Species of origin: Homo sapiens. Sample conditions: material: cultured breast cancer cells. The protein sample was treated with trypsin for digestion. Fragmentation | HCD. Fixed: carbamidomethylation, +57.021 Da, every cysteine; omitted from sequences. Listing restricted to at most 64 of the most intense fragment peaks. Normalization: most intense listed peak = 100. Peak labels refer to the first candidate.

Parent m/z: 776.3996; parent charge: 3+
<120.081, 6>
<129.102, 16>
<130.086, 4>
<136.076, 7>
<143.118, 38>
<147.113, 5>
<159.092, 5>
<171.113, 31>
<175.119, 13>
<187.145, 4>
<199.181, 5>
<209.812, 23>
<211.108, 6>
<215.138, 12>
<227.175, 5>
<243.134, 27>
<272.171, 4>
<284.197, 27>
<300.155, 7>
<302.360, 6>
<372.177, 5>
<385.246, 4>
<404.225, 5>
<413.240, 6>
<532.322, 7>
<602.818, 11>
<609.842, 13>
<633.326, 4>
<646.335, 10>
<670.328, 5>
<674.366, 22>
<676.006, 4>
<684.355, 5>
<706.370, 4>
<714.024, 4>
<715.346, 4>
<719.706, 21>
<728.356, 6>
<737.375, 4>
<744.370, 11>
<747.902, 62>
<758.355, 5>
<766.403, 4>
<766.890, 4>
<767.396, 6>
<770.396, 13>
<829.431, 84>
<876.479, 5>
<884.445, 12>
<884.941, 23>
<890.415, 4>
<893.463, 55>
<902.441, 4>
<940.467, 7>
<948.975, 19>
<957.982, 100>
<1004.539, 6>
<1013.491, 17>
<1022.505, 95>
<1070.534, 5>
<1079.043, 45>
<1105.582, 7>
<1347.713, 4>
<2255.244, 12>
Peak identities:
175.119,y1
404.225,y4
532.322,y5
876.479,y8
1004.539,y9
1105.582,y10
609.842,y11(2+)
1347.713,y12
674.366,y12(2+)
747.902,y13(2+)
829.431,y14(2+)
893.463,y15(2+)
957.982,y16(2+)
1022.505,y17(2+)
1079.043,y18(2+)
171.113,b2
284.197,b3
413.240,b4
884.445,y15-H2O(2+)
884.941,y15-NH3(2+)
948.975,y16-H2O(2+)
1013.491,y17-H2O(2+)
1070.534,y18-NH3(2+)
143.118,a2
385.246,a4
770.396,precursor-H2O(3+)
187.145,int(LT-CO)
199.181,int(LL-CO)
215.138,int(LT)
227.175,int(LL)
243.134,int(LE)
372.177,int(LEE)
120.081,imm(F)
136.076,imm(Y)
Putative IDs:
1) GLLEEQYFELTQESKKAASR, confident
Modified residues: none; Molecular formula: C102H163N27O35; Mass error: -1.5 ppm; Intensity explained: 79%; Backbone bonds with an ion: 14 of 19; Source protein: Rho-associated protein kinase 1 (ROCK1, Q13464); Position in protein: 907-926; Measured neutral mass: 2326.177 Da; Order not fixed by the main ion series: G1-L2, E13-K15, A17-S19